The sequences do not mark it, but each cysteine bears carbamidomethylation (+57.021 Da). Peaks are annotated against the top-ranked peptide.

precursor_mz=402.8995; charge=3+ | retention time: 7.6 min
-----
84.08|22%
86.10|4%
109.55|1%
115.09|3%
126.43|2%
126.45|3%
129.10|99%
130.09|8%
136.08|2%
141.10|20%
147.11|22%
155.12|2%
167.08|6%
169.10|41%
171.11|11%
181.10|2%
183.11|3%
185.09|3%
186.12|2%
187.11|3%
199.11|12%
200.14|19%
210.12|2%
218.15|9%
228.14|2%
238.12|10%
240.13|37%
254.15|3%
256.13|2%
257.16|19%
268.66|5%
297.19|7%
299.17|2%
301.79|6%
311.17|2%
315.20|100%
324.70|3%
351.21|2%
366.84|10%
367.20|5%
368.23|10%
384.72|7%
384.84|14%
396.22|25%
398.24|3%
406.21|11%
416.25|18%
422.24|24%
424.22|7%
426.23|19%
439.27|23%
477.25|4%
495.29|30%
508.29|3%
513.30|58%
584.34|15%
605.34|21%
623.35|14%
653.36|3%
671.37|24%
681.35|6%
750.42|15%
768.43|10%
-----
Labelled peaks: y1 = 147.11; y2 = 218.15; y3 = 315.20; y4 = 416.25; y5 = 513.30; y5(2+) = 257.16; y6 = 584.34; y7 = 671.37; y8 = 768.43; y8(2+) = 384.72; b2 = 200.14; b3 = 297.19; b4 = 368.23; b5 = 439.27; b6(2+) = 268.66; b7 = 623.35; b9(2+) = 396.22; y1-H2O = 129.10; y1-NH3 = 130.09; y4-H2O = 398.24; y5-H2O = 495.29; y8-H2O = 750.42; b2-NH3 = 183.11; b4-NH3 = 351.21; b5-NH3 = 422.24; b7-H2O = 605.34; int. PA-CO = 141.10; int. PS-H2O = 167.08; int. PA = 169.10; int. PT-CO = 171.11; int. PT-H2O = 181.10; int. PS = 185.09; int. PT = 199.11; int. PAA = 240.13; int. APTP = 367.20; int. PAAPS = 424.22; immonium K-NH3 = 84.08
Potential peptides:
1. AKPAAPSAPTPAK [almost certain]
Mods: none; Elemental formula: C54H91N15O16; Monoisotopic mass: 1205.6768 Da; Precursor error: -0.1 ppm; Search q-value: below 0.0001; From protein: SGT1 protein (SMACR_03192, A0A8S9A196); Protein's organism: Sordaria macrospora; Observed mass: 1205.677 Da

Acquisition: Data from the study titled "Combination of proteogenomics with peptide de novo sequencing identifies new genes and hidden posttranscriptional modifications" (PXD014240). The material is from Sordaria macrospora. The sample: strain: R19027 (wild type); genotype: wild type; genome: PRJNA391581; material: mycelium; time: 7 days; medium: BMM liquid medium; method: trypsin digestion, pH 8. Enzyme used for proteolysis: trypsin.